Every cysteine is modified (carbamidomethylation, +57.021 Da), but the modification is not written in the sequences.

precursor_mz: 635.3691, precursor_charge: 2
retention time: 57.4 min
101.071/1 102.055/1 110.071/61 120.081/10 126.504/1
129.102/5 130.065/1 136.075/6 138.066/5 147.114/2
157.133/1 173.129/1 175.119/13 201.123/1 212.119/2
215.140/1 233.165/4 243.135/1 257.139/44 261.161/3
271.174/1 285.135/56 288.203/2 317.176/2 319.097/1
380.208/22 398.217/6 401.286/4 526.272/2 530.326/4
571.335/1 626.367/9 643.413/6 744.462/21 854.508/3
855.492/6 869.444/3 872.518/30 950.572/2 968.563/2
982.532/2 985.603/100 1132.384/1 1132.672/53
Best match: HFLQTLEIIR - secure, 99%
Modifications: none
Chemical formula: C59H96N16O15
Bonds covered: 9 of 9
Source protein: Vacuolar protein sorting-associated protein 35 (SMACR_01064, A0A8S8ZM29)
Location: 864-873
Species: Sordaria macrospora
Fragment ions:
101.071 imm. Q
102.055 imm. E
110.071 imm. H
120.081 imm. F
175.119 y1+
215.140 internal-TL
233.165 internal-FL-CO
243.135 internal-LE
257.139 a2+
261.161 internal-FL
271.174 y2-NH3+
285.135 b2+
288.203 y2+
380.208 b3-H2O+
398.217 b3+
401.286 y3+
526.272 b4+
530.326 y4+
626.367 precursor-H2O++
643.413 y5+
744.462 y6+
854.508 y7-H2O+
855.492 y7-NH3+
869.444 b7+
872.518 y7+
982.532 b8+
985.603 y8+
1132.672 y9+

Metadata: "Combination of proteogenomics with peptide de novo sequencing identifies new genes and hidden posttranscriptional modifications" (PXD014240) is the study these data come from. This sample is of Sordaria macrospora origin. The sample: strain: R19027 (wild type); genotype: wild type; genome: PRJNA391581; material: mycelium; time: 7 days; medium: BMM liquid medium; method: trypsin digestion, pH 8. Proteins were subjected to digestion with trypsin.